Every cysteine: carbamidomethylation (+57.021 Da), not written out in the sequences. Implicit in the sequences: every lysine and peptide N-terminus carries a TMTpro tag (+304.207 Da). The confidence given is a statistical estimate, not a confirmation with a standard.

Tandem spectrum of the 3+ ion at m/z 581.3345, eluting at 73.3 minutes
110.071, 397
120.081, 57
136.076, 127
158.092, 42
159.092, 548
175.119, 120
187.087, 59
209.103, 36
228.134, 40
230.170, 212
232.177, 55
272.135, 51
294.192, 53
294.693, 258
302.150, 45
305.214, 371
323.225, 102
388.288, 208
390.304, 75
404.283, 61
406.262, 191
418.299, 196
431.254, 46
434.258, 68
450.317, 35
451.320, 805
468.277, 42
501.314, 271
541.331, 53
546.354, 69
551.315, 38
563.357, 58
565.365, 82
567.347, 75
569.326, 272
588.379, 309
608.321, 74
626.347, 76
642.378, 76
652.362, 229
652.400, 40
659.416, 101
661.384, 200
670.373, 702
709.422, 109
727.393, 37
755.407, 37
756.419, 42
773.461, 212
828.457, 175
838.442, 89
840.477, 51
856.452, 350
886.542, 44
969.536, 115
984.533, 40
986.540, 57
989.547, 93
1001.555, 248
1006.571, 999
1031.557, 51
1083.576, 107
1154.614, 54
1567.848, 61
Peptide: TYTWLNAHK
Confidence: 99%
Elemental formula: C69[13C]14H126N16[15N]4O20 | Protein match: CD109 antigen (Cd109, Q8R422) | Order not shown by the fragments: none
Peak annotations:
imm H 110.07
imm Y 136.08
imm W 159.09
AH internal 209.10
LN internal 228.13
y2^2 294.69
intact tag 305.21
b1 406.26
y1 451.32
a2 541.33
b2-18 551.32
b2 569.33
y2 588.38
a3 642.38
b3-18 652.36
y3 659.42
b3 670.37
y4 773.46
a4 828.46
b4-18 838.44
b4 856.45
y5 886.54
b5 969.54
b6 1083.58
b7 1154.61

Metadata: Biological source: Mus musculus. The study asks whether the phosphatases Phlpp1 and Phlpp2 regulate endochondral ossification and how their loss changes chondrocyte signaling. Chondrocytes from wild type, Phlpp1-/-, Phlpp2-/- and Phlpp1/2 double knockout mice were profiled by TMTpro-multiplexed total and phospho-proteomics, alongside transcriptomics. Sample details: material: chondrocytes; extract: total protein (unenriched); fraction: 07. The protease here was trypsin. Run on Orbitrap Fusion Lumos.